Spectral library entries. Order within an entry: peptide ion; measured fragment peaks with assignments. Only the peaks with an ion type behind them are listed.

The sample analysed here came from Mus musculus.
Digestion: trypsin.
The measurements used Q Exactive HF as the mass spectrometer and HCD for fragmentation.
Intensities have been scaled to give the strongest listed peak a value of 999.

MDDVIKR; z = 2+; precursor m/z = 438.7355
112.087=82 = R-NH3 immonium
158.092=152 = y1-NH3
175.119=999 = y1
219.080=133 = a2
247.075=94 = b2
286.188=69 = y2-NH3
303.214=217 = y2
330.129=146 = int DDV
362.102=232 = b3
416.298=410 = y3
515.367=501 = y4
630.395=580 = y5
745.423=777 = y6
Confidence in the match: very high